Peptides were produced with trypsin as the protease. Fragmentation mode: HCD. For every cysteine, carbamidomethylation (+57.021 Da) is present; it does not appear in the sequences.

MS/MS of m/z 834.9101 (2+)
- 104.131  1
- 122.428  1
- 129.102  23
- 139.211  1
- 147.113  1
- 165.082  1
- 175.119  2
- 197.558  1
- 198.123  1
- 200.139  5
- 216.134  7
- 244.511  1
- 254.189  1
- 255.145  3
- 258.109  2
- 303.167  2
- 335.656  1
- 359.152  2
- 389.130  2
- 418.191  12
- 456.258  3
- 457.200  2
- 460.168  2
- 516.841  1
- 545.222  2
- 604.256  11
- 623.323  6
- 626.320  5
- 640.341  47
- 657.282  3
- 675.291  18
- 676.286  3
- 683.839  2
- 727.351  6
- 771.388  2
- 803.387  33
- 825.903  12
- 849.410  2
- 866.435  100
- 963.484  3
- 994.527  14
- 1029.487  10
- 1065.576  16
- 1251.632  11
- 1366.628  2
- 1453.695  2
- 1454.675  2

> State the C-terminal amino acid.
R (arginine).

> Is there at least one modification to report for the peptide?
No, there is none to report.

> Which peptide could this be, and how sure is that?
SKSDGEAKPEPSPSPR
Probability: 99%

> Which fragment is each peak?
866.44: y8, 640.34: y6, 803.39: b8, 675.29: b7, 1065.58: y10, 994.53: y9, 825.90: precursor-H2O++, 418.19: b4, 604.26: b6, 1251.63: y12, 1029.49: b10, 216.13: b2, 623.32: y6-NH3, 727.35: y14++, 200.14: internal-AK, 626.32: y12++, 255.15: y2-NH3, 456.26: y4, 657.28: b7-H2O, 175.12: y1, 1453.70: y14, 849.41: y8-NH3, 389.13: internal-SDGE, 683.84: y13++, 303.17: b3, 457.20: b5-H2O, 258.11: internal-GEA, 198.12: b2-H2O